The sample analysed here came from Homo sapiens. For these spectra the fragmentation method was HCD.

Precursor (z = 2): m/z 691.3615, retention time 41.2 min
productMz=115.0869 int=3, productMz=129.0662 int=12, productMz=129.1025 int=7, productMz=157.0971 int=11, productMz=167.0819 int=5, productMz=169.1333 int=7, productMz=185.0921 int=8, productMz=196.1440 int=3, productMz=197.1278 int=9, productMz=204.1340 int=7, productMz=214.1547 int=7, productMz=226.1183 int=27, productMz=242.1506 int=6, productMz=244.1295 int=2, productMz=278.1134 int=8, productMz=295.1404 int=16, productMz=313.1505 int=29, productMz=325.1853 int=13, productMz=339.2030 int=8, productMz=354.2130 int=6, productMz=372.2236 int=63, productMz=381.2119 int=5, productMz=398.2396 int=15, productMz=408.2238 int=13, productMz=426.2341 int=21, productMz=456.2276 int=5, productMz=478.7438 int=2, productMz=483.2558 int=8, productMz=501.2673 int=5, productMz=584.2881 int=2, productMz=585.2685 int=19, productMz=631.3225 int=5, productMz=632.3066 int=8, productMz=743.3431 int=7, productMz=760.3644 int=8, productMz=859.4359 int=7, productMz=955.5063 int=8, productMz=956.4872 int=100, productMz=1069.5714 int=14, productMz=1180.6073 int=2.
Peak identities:
y2: 204.1340
y4: 372.2236
y5: 501.2673
y6: 632.3066
y7: 760.3644
y8: 859.4359
y9: 956.4872
y9^2: 478.7438
y10: 1069.5714
b2: 185.0921
b3: 313.1505
b4: 426.2341
y1-18: 129.1025
y4-18: 354.2130
y7-17: 743.3431
y11-17: 1180.6073
b2-18: 167.0819
b3-18: 295.1404
b4-18: 408.2238
a2: 157.0971
a4: 398.2396
AG internal: 129.0662
PV-28 internal: 169.1333
PV internal: 197.1278
QL-28 internal: 214.1547
PQ internal: 226.1183
QL internal: 242.1506
PVQ internal: 325.1853
PQL internal: 339.2030
PVQM internal: 456.2276
PVQMQ[Deamidated] internal: 585.2685
Candidate: SPQLPVQMQ[Deamidated]PAGK (98%)
Mods: deamidation on Q9
Chemical formula: C60H100N16O19S
Error: +0.9 ppm
Intensity explained: 91%
Bond coverage: 9 of 12
Protein match: G protein pathway suppressor 2 (GPS2, Q13227)
Species: Homo sapiens
Precursor neutral mass: 1380.708 Da
Residues the ladder does not order: S1-P2, P10-A11, G12-K13